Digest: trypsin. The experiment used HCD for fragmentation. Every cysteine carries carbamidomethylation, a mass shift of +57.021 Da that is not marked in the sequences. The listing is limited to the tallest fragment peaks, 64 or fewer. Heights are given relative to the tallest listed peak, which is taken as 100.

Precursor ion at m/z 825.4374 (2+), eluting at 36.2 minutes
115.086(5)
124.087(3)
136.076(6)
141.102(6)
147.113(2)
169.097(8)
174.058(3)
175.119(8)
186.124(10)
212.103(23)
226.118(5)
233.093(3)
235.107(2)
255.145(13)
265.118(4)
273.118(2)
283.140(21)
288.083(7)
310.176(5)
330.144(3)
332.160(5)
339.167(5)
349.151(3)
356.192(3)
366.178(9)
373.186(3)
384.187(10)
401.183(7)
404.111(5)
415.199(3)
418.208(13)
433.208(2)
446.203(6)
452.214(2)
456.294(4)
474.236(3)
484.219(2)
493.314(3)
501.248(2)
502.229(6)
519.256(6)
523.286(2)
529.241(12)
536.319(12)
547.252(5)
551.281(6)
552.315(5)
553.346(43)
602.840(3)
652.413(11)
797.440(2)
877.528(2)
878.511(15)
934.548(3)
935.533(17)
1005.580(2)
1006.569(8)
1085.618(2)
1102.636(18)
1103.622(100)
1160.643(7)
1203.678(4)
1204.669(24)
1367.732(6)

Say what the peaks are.
175.119 y1 +R | 456.294 y4 +PLA | 553.346 y5 +P | 652.413 y6 +V | 878.511 y8 +PQ[Deamidated] | 935.533 y9 +G | 1006.569 y10 +A | 1103.622 y11 +P | 552.315 y11^2 | 1204.669 y12 +T | 602.840 y12^2 | 1367.732 y13 +Y | 212.103 b3 +GGP | 283.140 b4 +A | 446.203 b5 +Y | 547.252 b6 +T | 536.319 y5-17 | 529.241 b6-18 | 255.145 a4 | 418.208 a5 | 519.256 a6 | 141.102 int. PA-28 | 169.097 int. PA | 226.118 int. GPA | 235.107 int. AY | 265.118 int. YT | 332.160 int. PAY | 433.208 int. PAYT | 452.214 int. PAGPQ[Deamidated] | 551.281 int. PAGPQ[Deamidated]V | 136.076 imm. Y

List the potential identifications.
GGPAYTPAGPQ[Deamidated]VPPLAR (prob. 0.99)

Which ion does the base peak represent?
That's y11 at m/z 1103.622, in other words the last 11 residues (PAGPQVPPLAR), charge 1+.